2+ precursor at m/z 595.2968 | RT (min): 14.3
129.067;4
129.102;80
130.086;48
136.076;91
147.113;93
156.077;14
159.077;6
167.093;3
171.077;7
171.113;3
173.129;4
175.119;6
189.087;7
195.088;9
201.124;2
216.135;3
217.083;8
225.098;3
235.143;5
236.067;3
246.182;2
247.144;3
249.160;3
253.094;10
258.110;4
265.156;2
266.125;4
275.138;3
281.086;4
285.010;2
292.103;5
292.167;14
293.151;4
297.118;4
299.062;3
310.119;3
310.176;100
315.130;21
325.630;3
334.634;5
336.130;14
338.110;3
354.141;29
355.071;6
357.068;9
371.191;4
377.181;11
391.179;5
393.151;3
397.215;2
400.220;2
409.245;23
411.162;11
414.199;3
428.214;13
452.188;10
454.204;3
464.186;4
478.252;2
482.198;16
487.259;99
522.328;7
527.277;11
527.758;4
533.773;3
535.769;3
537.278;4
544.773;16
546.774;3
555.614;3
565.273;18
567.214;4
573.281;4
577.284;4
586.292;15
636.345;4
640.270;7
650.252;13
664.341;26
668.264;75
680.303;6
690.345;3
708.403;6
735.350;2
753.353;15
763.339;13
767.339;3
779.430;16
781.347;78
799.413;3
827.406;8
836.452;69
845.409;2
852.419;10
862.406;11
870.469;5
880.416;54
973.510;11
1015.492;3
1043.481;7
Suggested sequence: TDHGAE(+57.02)IVYK
Confidence: high, 90%
Modified residues: carbamidomethylation on E6 | Calculated monoisotopic mass: 1188.5775 Da | Bond coverage: 9 of 9 | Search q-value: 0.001 | Protein match: Microtubule-associated protein tau (MAPT, P10636) | Location: 703-712 | Observed mass: 1188.579 Da
Peaks accounted for: y2 310.176; y8++ 487.259; y1 147.113; imm(Y) 136.076; y1-H2O 129.102; b7 781.347; b6 668.264; y7 836.452; b8 880.416; y1-NH3 130.086; b3 354.141; y3 409.245; internal GAE(+57.02) 315.130; y6 779.430; b5 482.198; y9++ 544.773; a7 753.353; p-H2O++ 586.292; b3-H2O 336.130; y2-H2O 292.167; internal GAE(+57.02)I 428.214; b6-H2O 650.252; b7-H2O 763.339; b8-H2O 862.406; y8 973.510; b4 411.162; internal DH 253.094; a8 852.419; internal HGAE(+57.02) 452.188; internal HG 195.088; b2 217.083; a6 640.270; b9 1043.481; a2 189.087; y4 522.328; b7++ 391.179; b6++ 334.634; y2-NH3 293.151; internal GAE(+57.02)-H2O 297.118; b5-H2O 464.186; internal AE(+57.02) 258.110; internal AE(+57.02)I 371.191; internal GA 129.067; internal HGA 266.125; b6-H2O++ 325.630; internal HG-CO 167.093; a5 454.204; b4-H2O 393.151; a9 1015.492; internal DH-CO 225.098; y9-H2O++ 535.769; y8-H2O++ 478.252

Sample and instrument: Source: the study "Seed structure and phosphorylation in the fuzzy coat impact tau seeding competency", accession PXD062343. This one is from Homo sapiens. Experimental condition: treatment: GSK3 beta + SAPK4 (MAPK13) + CK1 delta kinases. Proteins were cut into peptides with trypsin. Acquisition: HCD on Orbitrap Exploris 480.